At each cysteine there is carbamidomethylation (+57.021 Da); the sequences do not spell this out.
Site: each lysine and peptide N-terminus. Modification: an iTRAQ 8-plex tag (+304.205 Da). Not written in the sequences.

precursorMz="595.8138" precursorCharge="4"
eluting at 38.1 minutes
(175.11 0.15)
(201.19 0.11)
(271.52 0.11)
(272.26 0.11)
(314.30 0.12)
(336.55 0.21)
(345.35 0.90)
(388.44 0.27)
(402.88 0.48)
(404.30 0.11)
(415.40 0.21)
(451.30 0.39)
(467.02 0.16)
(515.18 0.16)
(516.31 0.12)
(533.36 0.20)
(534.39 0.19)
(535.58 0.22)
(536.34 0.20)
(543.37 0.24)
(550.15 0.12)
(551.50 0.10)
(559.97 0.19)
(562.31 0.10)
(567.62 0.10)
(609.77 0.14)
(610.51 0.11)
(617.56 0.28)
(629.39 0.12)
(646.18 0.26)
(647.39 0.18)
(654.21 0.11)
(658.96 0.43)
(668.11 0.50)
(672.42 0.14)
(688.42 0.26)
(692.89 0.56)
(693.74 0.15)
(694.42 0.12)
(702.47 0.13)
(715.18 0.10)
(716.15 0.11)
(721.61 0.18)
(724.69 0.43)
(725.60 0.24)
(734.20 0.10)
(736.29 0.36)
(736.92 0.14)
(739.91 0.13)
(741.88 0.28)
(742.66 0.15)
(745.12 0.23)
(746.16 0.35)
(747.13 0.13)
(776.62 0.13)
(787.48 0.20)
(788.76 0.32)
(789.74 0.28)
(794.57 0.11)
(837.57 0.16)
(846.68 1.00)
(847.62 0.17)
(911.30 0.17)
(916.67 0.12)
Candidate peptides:
1. TQLERTEATLEDEQTRR (confidence 0.99)
Chemical formula: C90[13C]7H166N31[15N]O37
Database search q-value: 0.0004
Stretches of unproven order: T1-E4, R5-E7, L10-E11, Q14-R16
Explained peaks: 175.11: y1, 345.35: y5++, 402.88: y6++, 609.77: y10++, 617.56: b8++, 629.39: b3-H2O, 658.96: b9-H2O++ or y16+++, 668.11: b9++, 724.69: b10++ or y12++, 736.29: b16+++, 776.62: b4, 788.76: b11++, 846.68: b12++, 911.30: b13++

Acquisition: The sample was taken from Rattus rattus. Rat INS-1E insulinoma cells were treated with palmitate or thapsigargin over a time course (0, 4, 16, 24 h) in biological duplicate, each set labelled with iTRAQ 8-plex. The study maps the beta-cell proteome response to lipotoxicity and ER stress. Sample conditions: material: INS-1E insulinoma cells; strain: INS-1E. Digestion of the proteins employed trypsin. Acquired on LTQ Orbitrap Velos with CID. Expect fragment mass errors of up to 0.5 m/z.